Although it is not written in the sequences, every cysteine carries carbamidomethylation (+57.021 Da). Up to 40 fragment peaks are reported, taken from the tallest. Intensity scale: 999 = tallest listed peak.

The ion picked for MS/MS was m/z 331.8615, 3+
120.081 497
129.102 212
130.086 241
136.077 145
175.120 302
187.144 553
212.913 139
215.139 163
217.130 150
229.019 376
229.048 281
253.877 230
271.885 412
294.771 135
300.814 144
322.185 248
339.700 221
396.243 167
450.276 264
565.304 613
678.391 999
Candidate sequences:
  TTLLDKFR [99%]
Mods: none; Error: -2.8 ppm; Explained intensity: 64%; Protein: Translation initiation factor IF-2, mitochondrial (MTIF2, P46199); Residues: 194-201; Protein's organism: Homo sapiens
Annotated peaks: 175.120 -> y1+; 322.185 -> y2+; 450.276 -> y3+; 565.304 -> y4+; 678.391 -> y5+; 339.700 -> y5++; 396.243 -> y6++; 217.130 -> y3-NH3++; 187.144 -> int(TL-CO); 215.139 -> int(TL); 120.081 -> immonium F

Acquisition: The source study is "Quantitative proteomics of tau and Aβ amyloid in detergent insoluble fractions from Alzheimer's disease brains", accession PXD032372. The sample comes from Homo sapiens. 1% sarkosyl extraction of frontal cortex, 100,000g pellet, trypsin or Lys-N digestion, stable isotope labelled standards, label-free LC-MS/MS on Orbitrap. Recorded for this sample: material: frontal cortex; clinical group: Alzheimer's disease. For digestion, trypsin was used. Note that the data were acquired on Orbitrap Eclipse with HCD fragmentation.